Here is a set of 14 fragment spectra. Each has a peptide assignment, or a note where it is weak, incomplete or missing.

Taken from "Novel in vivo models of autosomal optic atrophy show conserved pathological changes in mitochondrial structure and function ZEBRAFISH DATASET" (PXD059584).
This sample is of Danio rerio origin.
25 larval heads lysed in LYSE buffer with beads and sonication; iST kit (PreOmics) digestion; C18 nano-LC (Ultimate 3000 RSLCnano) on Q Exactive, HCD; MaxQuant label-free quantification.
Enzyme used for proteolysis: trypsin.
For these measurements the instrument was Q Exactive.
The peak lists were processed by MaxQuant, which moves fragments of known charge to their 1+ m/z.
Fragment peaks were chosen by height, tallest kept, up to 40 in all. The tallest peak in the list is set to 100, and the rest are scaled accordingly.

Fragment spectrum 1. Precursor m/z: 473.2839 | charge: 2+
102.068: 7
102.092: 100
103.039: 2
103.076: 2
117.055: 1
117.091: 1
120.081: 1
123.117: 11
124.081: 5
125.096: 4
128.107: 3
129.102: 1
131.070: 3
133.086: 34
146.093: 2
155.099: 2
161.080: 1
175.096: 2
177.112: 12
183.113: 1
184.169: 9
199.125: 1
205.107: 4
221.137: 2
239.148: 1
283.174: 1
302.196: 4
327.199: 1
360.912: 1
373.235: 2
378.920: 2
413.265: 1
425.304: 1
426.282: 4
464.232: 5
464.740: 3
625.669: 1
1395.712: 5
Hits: no peptide assigned

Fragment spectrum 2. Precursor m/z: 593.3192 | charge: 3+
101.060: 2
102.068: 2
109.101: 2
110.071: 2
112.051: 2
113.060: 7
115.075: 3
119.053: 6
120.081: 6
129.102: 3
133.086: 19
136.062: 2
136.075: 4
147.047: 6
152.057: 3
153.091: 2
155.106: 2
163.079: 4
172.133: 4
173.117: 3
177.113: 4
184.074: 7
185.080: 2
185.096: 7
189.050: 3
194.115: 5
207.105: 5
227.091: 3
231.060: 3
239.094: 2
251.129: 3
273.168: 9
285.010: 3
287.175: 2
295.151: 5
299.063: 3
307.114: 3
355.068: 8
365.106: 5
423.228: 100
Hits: not identified

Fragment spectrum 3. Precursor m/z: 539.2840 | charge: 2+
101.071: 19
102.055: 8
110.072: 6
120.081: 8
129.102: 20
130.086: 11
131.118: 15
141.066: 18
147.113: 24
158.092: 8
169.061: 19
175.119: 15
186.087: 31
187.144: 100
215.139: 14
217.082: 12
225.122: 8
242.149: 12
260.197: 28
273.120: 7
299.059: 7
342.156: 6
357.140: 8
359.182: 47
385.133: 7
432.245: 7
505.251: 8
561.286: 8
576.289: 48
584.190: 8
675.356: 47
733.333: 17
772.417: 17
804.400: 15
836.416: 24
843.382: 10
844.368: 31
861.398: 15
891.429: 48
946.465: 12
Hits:
1) IQGGSEM(ox)VIK, probability 0.70
Labelled peaks: 260.20 [y2], 836.42 [y8], 147.11 [y1], 129.10 [y1-H2O], 101.07 [immonium Q], 772.42 [y8-CH4SO], 946.47 [y9-H2O], 242.15 [b2], 130.09 [y1-NH3], 102.06 [immonium E], 225.12 [b2-NH3]

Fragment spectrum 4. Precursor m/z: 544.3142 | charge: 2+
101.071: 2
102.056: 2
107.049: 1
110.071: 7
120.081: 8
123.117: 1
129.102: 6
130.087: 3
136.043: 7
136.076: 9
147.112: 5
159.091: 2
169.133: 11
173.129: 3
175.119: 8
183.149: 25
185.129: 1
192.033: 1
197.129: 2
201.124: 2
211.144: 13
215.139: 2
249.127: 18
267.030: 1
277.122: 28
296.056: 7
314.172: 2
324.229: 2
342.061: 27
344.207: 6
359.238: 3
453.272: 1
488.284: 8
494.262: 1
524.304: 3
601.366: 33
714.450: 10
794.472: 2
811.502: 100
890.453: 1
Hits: unknown

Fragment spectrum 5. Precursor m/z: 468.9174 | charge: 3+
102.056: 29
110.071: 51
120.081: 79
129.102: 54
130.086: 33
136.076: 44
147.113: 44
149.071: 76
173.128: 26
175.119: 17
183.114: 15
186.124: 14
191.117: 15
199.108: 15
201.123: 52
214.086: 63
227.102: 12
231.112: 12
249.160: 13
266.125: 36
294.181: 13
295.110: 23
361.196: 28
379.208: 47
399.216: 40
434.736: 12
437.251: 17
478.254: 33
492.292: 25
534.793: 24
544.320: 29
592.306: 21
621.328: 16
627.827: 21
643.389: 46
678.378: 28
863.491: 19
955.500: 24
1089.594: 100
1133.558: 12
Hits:
1) ISDPEGKPSSIFK, probability 0.95
Cleavages seen: 6 of 12
Labelled peaks: 1089.59 [y10], 120.08 [immonium F], 129.10 [y1-H2O], 201.12 [b2], 147.11 [y1], 130.09 [y1-NH3], 102.06 [immonium E], 678.38 [y6], 173.13 [a2], 863.49 [y8], 183.11 [b2-H2O], 294.18 [y2]

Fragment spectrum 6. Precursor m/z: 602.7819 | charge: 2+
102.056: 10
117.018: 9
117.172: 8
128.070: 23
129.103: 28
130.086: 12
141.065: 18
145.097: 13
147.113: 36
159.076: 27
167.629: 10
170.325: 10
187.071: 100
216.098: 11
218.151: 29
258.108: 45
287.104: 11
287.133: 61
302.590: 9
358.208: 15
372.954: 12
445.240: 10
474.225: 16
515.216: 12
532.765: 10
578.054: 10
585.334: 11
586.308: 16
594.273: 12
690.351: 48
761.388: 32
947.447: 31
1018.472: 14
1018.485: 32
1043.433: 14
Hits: no peptide assigned

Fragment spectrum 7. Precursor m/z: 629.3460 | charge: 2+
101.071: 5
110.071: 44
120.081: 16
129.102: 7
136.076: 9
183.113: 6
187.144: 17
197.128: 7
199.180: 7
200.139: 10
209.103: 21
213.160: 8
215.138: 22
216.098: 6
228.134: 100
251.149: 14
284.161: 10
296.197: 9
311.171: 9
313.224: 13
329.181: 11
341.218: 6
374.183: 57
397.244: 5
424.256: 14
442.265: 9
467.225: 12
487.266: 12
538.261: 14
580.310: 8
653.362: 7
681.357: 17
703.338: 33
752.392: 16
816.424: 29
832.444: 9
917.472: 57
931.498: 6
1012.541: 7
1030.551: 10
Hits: none found

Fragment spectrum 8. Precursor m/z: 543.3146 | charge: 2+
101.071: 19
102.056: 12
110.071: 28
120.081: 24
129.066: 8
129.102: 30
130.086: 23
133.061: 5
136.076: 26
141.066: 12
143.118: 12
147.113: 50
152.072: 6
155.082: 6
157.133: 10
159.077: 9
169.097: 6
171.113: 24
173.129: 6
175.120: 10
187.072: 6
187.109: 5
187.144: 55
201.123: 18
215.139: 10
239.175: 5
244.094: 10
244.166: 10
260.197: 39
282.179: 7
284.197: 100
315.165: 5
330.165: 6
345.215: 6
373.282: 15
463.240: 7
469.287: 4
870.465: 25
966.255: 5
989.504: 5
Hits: unassigned

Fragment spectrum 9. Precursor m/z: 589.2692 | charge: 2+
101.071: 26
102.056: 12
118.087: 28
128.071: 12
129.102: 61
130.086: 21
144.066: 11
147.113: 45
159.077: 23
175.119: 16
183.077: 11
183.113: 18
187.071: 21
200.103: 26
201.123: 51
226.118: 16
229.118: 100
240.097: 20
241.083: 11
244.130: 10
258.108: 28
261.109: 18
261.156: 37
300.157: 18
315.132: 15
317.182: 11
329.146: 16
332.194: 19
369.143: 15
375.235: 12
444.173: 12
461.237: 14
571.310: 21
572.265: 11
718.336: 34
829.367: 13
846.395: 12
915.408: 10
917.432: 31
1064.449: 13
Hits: no confident match

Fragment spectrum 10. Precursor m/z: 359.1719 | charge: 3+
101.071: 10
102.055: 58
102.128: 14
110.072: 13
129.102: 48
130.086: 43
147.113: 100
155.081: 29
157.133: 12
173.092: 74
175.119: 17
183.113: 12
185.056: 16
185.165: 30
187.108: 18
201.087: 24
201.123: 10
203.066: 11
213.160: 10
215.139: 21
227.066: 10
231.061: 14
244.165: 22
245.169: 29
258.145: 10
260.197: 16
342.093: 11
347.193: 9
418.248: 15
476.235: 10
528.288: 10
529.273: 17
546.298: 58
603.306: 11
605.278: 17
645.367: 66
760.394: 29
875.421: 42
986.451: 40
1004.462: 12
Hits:
1) AEDDVQRDK, probability 0.99
Cleavages seen: 6 of 8
Labelled peaks: 147.11 [y1], 173.09 [a2], 645.37 [y5], 102.06 [immonium E], 546.30 [y4], 129.10 [y1-H2O], 130.09 [y1-NH3], 875.42 [y7], 986.45 [y8-H2O], 760.39 [y6], 201.09 [b2], 529.27 [y4-NH3], 231.06 [internal-DD], 1004.46 [y8], 203.07 [internal-DD-CO], 528.29 [y4-H2O], 101.07 [immonium Q]

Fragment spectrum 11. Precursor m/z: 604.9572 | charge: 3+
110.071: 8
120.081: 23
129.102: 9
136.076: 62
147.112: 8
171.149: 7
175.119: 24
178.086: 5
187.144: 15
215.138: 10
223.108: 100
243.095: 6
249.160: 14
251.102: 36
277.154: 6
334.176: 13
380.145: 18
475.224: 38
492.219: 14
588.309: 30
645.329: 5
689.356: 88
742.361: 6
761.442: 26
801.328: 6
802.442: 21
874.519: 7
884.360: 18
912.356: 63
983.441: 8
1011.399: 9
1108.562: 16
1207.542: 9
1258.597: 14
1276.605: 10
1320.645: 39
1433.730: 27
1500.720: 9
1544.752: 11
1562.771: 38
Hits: unassigned

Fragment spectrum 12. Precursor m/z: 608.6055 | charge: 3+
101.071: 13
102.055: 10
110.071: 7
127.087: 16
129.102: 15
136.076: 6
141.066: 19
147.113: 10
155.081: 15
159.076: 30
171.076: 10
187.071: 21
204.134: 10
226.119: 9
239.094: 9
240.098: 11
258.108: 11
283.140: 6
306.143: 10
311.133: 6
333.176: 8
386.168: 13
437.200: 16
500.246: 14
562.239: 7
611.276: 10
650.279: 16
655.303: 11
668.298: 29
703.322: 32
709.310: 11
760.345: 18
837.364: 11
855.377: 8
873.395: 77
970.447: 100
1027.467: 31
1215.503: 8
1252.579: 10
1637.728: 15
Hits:
1) THTEEKPFTC(cam)TQC(cam)GK, probability 0.40
Labelled peaks: 970.45 [b8], 129.10 [y1-H2O], 101.07 [immonium Q], 709.31 [b6-NH3], 147.11 [y1], 204.13 [y2], 102.06 [immonium E], 110.07 [immonium H]

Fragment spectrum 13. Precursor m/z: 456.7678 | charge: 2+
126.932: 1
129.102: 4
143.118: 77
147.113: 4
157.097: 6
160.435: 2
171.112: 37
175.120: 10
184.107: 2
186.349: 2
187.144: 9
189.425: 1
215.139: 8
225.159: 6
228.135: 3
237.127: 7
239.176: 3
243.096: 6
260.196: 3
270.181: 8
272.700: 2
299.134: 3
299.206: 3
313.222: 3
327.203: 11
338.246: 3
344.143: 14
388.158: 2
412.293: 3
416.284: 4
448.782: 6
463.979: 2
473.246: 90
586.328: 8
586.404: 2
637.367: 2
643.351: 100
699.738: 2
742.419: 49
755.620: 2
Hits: unknown

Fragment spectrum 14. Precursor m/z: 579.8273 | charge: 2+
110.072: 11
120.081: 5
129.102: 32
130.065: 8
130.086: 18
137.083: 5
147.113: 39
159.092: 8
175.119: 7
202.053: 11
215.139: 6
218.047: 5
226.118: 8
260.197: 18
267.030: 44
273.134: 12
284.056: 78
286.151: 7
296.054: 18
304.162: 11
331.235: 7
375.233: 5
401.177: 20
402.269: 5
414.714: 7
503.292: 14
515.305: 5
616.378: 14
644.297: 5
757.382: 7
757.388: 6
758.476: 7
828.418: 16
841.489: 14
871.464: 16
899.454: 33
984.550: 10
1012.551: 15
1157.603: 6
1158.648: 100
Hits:
1) ERDIEQKLK, probability 0.85
Cleavages seen: 5 of 8
Labelled peaks: 1158.65 [precursor], 147.11 [y1], 899.45 [b7], 129.10 [y1-H2O], 401.18 [b3], 130.09 [y1-NH3], 260.20 [y2], 871.46 [a7], 286.15 [b2], 758.48 [y6], 515.31 [y8++]